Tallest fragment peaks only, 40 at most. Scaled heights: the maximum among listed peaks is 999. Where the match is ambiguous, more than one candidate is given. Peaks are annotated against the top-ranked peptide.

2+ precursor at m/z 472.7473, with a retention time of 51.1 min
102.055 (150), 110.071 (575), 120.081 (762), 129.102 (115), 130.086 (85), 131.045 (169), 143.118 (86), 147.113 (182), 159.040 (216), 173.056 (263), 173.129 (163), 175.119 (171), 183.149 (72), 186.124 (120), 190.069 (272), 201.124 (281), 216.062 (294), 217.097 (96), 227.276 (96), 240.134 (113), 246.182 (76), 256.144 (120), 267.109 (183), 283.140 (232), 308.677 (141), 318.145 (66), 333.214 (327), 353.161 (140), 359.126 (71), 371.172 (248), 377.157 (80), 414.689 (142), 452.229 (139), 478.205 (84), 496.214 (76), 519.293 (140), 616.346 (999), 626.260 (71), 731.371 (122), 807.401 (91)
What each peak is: 129.102 y1-18 | 130.086 y1-17 | 131.045 a1 | 147.113 y1 | 159.040 b1 | 216.062 b2 | 246.182 y2 | 308.677 y5^2 | 333.214 y3 | 353.161 int(PWS-18) | 371.172 int(PWS) | 519.293 y4 | 616.346 y5
Top candidate: (+43.01)-DGLPWSVK, probability 0.85; else other, probability 0.15
Modifications: carbamylation on the N-terminus
Calculated monoisotopic mass: 943.4763 Da
Precursor mass error: +3.9 ppm
Share of listed intensity explained: 40%
Bonds covered: 7 of 7
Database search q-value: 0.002
Neutral mass: 943.480 Da

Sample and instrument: Digestion enzyme: trypsin. Fragment ions were generated by HCD.